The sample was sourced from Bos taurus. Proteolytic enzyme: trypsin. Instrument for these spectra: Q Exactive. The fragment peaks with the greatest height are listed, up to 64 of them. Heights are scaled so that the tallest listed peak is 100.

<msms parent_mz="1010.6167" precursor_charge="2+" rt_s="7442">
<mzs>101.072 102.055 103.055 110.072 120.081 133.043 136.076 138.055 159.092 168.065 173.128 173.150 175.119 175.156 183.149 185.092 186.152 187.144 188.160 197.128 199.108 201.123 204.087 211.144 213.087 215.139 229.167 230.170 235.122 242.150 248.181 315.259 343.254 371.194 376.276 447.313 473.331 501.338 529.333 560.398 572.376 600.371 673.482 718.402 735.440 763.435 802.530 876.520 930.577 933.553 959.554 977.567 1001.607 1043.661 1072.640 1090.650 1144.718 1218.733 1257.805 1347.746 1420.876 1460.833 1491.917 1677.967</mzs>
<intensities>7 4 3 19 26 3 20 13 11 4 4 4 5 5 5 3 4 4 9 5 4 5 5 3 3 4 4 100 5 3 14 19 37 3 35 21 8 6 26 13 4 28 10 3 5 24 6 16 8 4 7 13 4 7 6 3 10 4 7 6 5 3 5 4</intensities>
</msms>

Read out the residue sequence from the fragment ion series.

Precursor m/z 1010.6167 at 2+ works out to 2019.219 Da neutral mass.

y series, read from the C-terminus, beginning at water plus a proton (19.018):
y1 376.276: +357.258 = K(+229.16)
y2 447.313: +71.037 = A
y3 560.398: +113.085 = L/I
y4 673.482: +113.084 = L/I
y5 802.530: +129.048 = E
y6 930.577: +128.047 = Q
y7 1043.661: +113.084 = L/I
y8 1144.718: +101.057 = T
y9 1257.805: +113.087 = L/I
y10 1420.876: +163.071 = Y
y11 1491.917: +71.041 = A
From the last y ion to the intact peptide (MH+): 528.31 = a mass that would fit L/I + W, after taking off the terminal +229.16

b series from the N-terminal end, starting value H+ (1.007):
b1 343.254: +342.247 = L/I with the terminal +229.16
b2 529.333: +186.079 = W
b3 600.371: +71.038 = A
b4 763.435: +163.064 = Y
b5 876.520: +113.085 = L/I
b6 977.567: +101.047 = T
b7 1090.650: +113.083 = L/I
b9 1347.746: +257.096 = a mass that would fit C(+57.02) + P, or E + Q
b10 1460.833: +113.087 = L/I
Delta mass, final b ion to full peptide (MH+ minus water): 541.38 = an unassigned stretch

Result: [TMT6plex]-LWAYLTIQELLAK[TMT6plex], 2019.217 Da (calculated). The steps do not tell L from I, so the letters chosen there are not shown by the ladders.

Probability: 99%
Explained peaks:
376.28  y1
447.31  y2
560.40  y3
673.48  y4
802.53  y5
930.58  y6
1043.66  y7
1144.72  y8
1257.81  y9
1420.88  y10
1491.92  y11
1677.97  y12
343.25  b1
529.33  b2
600.37  b3
763.44  b4
876.52  b5
977.57  b6
1090.65  b7
1347.75  b9
1460.83  b10
959.55  b6-H2O
1072.64  b7-H2O
315.26  a1
501.34  a2
572.38  a3
735.44  a4
1001.61  precursor-H2O^2
187.14  internal-LT-CO
197.13  internal-LT-H2O
215.14  internal-LT
242.15  internal-IQ
371.19  internal-IQE
101.07  imm(Q)
102.06  imm(E)
136.08  imm(Y)
159.09  imm(W)
230.17  tag ion